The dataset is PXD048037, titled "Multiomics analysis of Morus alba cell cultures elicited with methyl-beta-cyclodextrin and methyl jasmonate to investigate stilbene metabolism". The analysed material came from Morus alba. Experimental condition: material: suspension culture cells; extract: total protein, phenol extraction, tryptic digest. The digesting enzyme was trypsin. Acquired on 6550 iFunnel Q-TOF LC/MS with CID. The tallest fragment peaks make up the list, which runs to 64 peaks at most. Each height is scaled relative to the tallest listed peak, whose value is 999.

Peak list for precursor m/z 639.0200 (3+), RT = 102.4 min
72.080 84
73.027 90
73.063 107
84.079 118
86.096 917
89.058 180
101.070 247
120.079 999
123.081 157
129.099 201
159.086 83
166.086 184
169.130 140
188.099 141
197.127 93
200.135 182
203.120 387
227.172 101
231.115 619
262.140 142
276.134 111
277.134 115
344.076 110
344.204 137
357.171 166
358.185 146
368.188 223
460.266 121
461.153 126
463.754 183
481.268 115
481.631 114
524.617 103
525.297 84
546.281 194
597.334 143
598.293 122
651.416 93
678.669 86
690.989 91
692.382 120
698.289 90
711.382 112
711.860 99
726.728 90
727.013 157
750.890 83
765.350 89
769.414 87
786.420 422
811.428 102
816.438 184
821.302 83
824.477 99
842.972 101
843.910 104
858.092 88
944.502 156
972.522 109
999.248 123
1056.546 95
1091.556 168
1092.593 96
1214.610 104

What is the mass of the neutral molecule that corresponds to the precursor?
Evaluating 3 × (m/z − 1.00728) gives 1914.038 Da.

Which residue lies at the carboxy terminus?
Residue: lysine (K).

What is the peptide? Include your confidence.
MVIPVGNIFQDLQVVDK (very high)

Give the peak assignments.
262.140 = y2, 460.266 = y4, 816.438 = y7, 944.502 = y8, 1091.556 = y9, 546.281 = y9++, 786.420 = y14++, 524.617 = y14+++, 842.972 = y15++, 231.115 = b2, 344.204 = b3, 597.334 = b6, 711.382 = b7, 824.477 = b8, 1214.610 = b11, 463.754 = y8-H2O++, 203.120 = a2, 197.127 = int PV, 276.134 = int FQ, 368.188 = int PVGN, 72.080 = imm V, 84.079 = imm K-NH3, 86.096 = imm L/I, 101.070 = imm Q, 120.079 = imm F